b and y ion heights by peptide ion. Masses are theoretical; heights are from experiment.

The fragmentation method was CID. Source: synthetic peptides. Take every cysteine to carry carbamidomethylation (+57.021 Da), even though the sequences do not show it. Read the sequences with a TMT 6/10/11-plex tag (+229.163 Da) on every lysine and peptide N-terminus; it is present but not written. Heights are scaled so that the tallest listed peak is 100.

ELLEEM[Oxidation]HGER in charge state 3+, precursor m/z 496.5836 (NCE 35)
175.119=25 y(1)
249.625=25 y(4)²⁺
323.142=62 y(5)²⁺
361.183=88 y(3)
387.664=38 y(6)²⁺
472.297=38 b(2)
564.284=25 b(7)²⁺
585.381=75 b(3)
592.795=12 b(8)²⁺
645.277=25 y(5)
657.316=50 b(9)²⁺
714.424=100 b(4)
774.320=12 y(6)
843.466=62 b(5)
990.502=12 b(6)

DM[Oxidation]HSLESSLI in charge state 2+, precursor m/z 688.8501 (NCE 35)
345.197=16 b(1)
415.207=6 b(5)²⁺
479.729=65 b(6)²⁺
492.233=2 b(2)
516.755=8 y(9)²⁺
523.245=43 b(7)²⁺
548.293=100 y(5)
566.761=27 b(8)²⁺
623.303=22 b(9)²⁺
629.291=12 b(3)
661.377=10 y(6)
716.323=6 b(4)
829.408=14 b(5)
885.468=2 y(8)
958.450=12 b(6)
1032.503=4 y(9)
1045.482=2 b(7)

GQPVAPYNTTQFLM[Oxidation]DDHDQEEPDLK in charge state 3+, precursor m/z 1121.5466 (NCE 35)
376.276=20 y(1)
415.250=30 b(2)
415.745=5 y(5)²⁺
489.360=90 y(2)
611.371=40 b(4)
670.338=25 y(9)²⁺
682.409=80 b(5)
701.440=100 y(4)
727.852=25 y(10)²⁺
785.365=5 y(11)²⁺
830.482=35 y(5)
858.883=10 y(12)²⁺
915.425=15 y(13)²⁺
942.525=15 b(7)
959.525=20 y(6)
988.959=25 y(14)²⁺
1056.568=15 b(8)
1081.015=35 b(17)²⁺
1087.583=45 y(7)
1103.512=75 y(16)²⁺
1138.528=20 b(18)²⁺
1157.615=10 b(9)
1202.610=55 y(8)
1258.663=20 b(10)
1267.079=35 b(20)²⁺
1331.600=95 b(21)²⁺
1339.669=5 y(9)
1341.116=30 y(20)²⁺
1376.634=10 y(21)²⁺
1380.126=5 b(22)²⁺
1386.721=20 b(11)
1437.640=95 b(23)²⁺
1454.696=10 y(10)
1474.695=55 y(23)²⁺
1494.182=15 b(24)²⁺
1533.790=10 b(12)
1569.723=10 y(11)
1646.874=20 b(13)
1716.758=5 y(12)

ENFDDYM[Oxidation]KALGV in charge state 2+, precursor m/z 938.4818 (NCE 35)
735.351=50 b(4)
759.379=20 y(11)²⁺
794.890=40 b(9)²⁺
850.378=70 b(5)
851.432=100 b(10)²⁺
879.942=30 b(11)²⁺
1026.586=30 y(7)
1141.612=20 y(8)

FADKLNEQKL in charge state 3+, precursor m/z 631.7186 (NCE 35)
377.239=7 b(1)
448.276=5 b(2)
460.784=9 b(4)²⁺
489.360=8 y(2)
517.326=14 b(5)²⁺
563.303=54 b(3)
574.347=23 b(6)²⁺
617.418=16 y(3)
638.869=16 b(7)²⁺
665.927=100 y(7)²⁺
702.898=7 b(8)²⁺
723.440=8 y(8)²⁺
746.461=8 y(4)
758.959=23 y(9)²⁺
860.504=35 y(5)
920.561=1 b(4)
973.588=4 y(6)